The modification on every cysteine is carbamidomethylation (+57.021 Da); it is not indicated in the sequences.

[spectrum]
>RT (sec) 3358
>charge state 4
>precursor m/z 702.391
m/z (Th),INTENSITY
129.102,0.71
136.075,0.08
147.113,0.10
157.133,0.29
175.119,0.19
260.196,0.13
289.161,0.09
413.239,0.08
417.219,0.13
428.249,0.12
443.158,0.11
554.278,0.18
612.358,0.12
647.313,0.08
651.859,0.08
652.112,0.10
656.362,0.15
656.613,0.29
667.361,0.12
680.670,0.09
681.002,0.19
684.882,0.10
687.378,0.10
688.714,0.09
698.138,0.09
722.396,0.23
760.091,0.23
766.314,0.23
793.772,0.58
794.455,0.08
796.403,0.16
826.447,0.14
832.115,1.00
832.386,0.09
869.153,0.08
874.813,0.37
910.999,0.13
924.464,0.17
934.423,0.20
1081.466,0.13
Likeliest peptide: ALKDTLTSRPAQGVVTTLENVSPPRR
Confidence: 0.90
Next best: nothing close
Formula: C120H208N38O39; Calculated mass: 2805.5461 Da; Share of listed intensity explained: 53%; Cleavages seen: 12 of 25; Protein: Fibronectin (FN1, P02751); Protein's organism: Homo sapiens; Neutral mass: 2805.535 Da
Matched peaks: y(1)+ +R at 175.12 | y(5)+ at 612.36 | y(7)++ +NV at 413.24 | y(12)++ at 684.88 | y(17)++ at 911.00 | y(19)+++ +SR at 688.71 | y(20)+++ +T at 722.40 | y(21)+++ +L at 760.09 | y(23)+++ +DT at 832.12 | y(24)+++ +K at 874.81 | y(24)++++ at 656.36 | b(4)+ at 428.25 | b(23)+++ at 793.77 | a(2)+ at 157.13 | prec-NH3++++ at 698.14 | y(24)++++ isotope at 656.61

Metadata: Organism: Homo sapiens. Experimental condition: clinical group: histologically normal; time: fetal; material: gut; extract: basic reversed-phase peptide fractionation; method: basic reversed-phase fractionation, LTQ Orbitrap Elite; fraction: 17. Fragmentation = HCD.